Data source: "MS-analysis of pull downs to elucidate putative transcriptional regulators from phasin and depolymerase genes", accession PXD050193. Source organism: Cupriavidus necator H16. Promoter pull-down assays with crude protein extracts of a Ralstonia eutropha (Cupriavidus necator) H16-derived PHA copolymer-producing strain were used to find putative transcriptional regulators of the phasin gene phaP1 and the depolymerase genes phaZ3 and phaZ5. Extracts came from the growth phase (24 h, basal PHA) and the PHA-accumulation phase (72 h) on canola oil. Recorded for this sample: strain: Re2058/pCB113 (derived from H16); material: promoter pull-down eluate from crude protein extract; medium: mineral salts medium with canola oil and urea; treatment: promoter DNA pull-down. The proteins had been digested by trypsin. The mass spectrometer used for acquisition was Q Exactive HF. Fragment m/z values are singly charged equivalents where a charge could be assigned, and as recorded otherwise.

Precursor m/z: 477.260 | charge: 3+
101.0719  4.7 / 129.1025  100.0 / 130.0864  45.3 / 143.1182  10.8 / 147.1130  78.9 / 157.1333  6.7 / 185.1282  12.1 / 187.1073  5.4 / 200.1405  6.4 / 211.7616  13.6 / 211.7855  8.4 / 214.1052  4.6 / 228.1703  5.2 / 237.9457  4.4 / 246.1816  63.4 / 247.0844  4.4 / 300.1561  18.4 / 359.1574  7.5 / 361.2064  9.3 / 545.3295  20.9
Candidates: {"KDDKGNNIALDVK": 0.90}
Mods: none
Elemental formula: C60H104N18O22
Calculated mass: 1428.7573 Da
Share of listed intensity explained: 85%
Cleavages seen: 5 of 12
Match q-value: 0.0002
Order taken from the database: K1-D3, K4-I8, A9-L10
Annotation:
101.0719  4.7 = none / 129.1025  100.0 = y1-H2O / 130.0864  45.3 = y1-NH3 / 143.1182  10.8 = none / 147.1130  78.9 = y1 / 157.1333  6.7 = int. IA-CO / 185.1282  12.1 = int. IA / 187.1073  5.4 = none / 200.1405  6.4 = none / 211.7616  13.6 = none / 211.7855  8.4 = none / 214.1052  4.6 = none / 228.1703  5.2 = y2-H2O / 237.9457  4.4 = none / 246.1816  63.4 = y2 / 247.0844  4.4 = none / 300.1561  18.4 = int. ALD / 359.1574  7.5 = b3 / 361.2064  9.3 = y3 / 545.3295  20.9 = y5